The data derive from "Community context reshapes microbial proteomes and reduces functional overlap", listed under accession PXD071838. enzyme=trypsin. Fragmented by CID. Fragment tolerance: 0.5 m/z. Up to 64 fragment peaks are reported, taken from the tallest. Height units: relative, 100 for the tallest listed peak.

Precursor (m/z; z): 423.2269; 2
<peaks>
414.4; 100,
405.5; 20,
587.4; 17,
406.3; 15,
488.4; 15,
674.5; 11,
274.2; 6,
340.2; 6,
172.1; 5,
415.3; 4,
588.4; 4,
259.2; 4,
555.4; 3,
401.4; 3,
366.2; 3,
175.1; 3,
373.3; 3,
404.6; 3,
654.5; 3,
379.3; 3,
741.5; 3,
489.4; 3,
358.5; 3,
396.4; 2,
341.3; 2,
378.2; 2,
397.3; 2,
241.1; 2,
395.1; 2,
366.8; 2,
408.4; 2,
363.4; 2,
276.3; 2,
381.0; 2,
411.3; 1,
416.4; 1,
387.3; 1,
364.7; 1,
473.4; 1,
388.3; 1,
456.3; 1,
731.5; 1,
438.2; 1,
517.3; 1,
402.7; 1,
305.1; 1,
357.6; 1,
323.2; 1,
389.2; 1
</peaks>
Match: NGSVDVVR
Estimated confidence: 99%
Mods: none; Chemical formula: C34H60N12O13; Mass error: -1.2 ppm; Share of listed intensity explained: 66%; Backbone bonds with an ion: 7 of 7; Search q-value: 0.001; Organism: Butyrivibrio fibrisolvens
Fragment matches: 172.1: b2 | 175.1: y1 | 259.2: b3 | 274.2: y2 | 340.2: b4-H2O | 366.2: y7++ | 373.3: y3 | 414.4: precursor-H2O++ | 488.4: y4 | 489.4: y4 M+1 | 555.4: b6-NH3 | 587.4: y5 | 588.4: y5 M+1 | 654.5: b7-NH3 | 674.5: y6